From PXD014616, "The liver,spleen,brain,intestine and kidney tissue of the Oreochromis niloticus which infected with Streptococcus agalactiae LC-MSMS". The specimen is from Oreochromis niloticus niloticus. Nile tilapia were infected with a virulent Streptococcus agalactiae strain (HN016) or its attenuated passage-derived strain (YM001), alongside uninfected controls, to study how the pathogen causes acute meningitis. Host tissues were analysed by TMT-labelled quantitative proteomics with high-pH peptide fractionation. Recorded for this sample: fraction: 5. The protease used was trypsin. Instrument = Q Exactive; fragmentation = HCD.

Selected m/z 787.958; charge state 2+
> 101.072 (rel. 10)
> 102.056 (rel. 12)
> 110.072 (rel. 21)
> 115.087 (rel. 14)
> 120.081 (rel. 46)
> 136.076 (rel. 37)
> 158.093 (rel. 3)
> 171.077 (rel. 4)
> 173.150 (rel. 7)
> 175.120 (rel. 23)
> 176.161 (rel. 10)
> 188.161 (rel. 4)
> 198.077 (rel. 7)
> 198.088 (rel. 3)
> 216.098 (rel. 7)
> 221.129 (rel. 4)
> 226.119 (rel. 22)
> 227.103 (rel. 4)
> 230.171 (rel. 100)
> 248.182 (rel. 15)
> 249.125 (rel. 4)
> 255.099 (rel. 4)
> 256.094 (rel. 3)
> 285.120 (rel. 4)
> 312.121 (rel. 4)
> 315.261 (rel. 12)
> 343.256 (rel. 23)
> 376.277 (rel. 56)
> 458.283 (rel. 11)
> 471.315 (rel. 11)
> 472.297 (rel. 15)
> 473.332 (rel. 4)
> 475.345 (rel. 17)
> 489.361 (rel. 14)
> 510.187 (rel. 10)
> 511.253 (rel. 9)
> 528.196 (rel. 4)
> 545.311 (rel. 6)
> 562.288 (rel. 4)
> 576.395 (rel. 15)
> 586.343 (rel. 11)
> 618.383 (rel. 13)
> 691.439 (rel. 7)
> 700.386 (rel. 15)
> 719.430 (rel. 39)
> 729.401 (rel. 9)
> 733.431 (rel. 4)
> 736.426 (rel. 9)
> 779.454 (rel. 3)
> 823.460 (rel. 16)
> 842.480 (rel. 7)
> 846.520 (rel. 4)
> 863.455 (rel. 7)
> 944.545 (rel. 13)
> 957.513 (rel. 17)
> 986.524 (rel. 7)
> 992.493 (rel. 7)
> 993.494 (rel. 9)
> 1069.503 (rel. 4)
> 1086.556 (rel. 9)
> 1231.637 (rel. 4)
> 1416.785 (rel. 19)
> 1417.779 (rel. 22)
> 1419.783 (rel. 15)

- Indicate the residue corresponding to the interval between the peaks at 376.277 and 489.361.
  The residue mass of leucine or isoleucine (L/I) is 113.084, which matches the gap of 113.084.

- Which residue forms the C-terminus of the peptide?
  Lysine [K].

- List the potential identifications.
  [+229.1629]-LEQEIDELK[+229.1629] (99%)

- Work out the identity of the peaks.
  Q immonium (101.07), E immonium (102.06), whole tag (230.17), a1+ (315.26), b1+ (343.26), y1+ (376.28), b2+ (472.30), y2+ (489.36), b4+ (729.40), y4+ (733.43), b5+ (842.48), y5+ (846.52), b6+ (957.51), b7+ (1086.56)

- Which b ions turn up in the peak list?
  b1, b2, b4, b5, b6 and b7.

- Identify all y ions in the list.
  y1, y2, y4 and y5.